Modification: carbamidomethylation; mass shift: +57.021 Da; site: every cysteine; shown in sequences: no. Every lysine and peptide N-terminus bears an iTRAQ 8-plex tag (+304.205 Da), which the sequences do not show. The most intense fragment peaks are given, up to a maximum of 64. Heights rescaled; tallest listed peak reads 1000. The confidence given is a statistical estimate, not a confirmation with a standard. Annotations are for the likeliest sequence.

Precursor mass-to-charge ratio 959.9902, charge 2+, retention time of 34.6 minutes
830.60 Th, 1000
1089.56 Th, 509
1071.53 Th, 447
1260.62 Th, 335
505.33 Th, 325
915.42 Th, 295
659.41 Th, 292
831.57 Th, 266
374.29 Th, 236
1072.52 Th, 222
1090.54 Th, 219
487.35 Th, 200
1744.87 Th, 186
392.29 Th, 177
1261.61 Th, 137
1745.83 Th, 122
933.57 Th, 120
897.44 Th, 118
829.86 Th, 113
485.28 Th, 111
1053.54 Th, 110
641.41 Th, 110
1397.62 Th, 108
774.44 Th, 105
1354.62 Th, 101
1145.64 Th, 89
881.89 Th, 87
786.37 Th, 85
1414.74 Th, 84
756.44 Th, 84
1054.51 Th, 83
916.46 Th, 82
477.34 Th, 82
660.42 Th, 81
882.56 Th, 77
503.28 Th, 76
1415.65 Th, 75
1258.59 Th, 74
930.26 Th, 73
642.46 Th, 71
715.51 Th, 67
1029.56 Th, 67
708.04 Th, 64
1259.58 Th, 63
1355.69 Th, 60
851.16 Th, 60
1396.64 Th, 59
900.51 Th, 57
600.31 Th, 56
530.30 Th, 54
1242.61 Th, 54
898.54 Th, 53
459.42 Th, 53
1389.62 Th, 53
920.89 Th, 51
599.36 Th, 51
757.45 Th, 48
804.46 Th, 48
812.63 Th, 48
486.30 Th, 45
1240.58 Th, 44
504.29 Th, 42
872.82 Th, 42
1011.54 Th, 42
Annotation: 459.42 is y3 +QRR, 530.30 is y4 +A, 659.41 is y5 +E, 774.44 is y6 +D, 1089.56 is y9 +EGE, 1414.74 is y12 +PLD, 708.04 is y12^2+, 392.29 is b1 +S, 505.33 is b2 +I, 715.51 is b4 +PL, 830.60 is b5 +D, 1145.64 is b8 +EGE, 1260.62 is b9 +D, 1389.62 is b10 +E, 1744.87 is b13 +AQR, 641.41 is y5-H2O, 756.44 is y6-H2O, 1071.53 is y9-H2O, 1396.64 is y12-H2O, 1397.62 is y12-NH3, 487.35 is b2-H2O, 812.63 is b5-H2O, 1242.61 is b9-H2O, 477.34 is a2, 660.42 is y5 isotope, 831.57 is b5 isotope, 1090.54 is y9 isotope, 1261.61 is b9 isotope, 1415.65 is y12 isotope, 1745.83 is b13 isotope
Rank 1: SIPLDEGEDEAQRR - 99%
Molecular formula: C72[13C]7H131N24[15N]O30; Cleavages seen: 9 of 13; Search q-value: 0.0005; Precursor neutral mass: 1917.966 Da; Order not shown by the fragments: P3-L4, E6-E8, Q12-R13

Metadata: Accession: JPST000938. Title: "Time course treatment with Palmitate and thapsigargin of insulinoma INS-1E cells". The sample derives from Rattus rattus. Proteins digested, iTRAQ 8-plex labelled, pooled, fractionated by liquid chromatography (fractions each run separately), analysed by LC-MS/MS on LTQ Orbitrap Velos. The protein sample was treated with trypsin for digestion. Recorded with CID fragmentation (instrument: LTQ Orbitrap Velos). Fragments were measured at unit resolution, so match them within 0.5 m/z.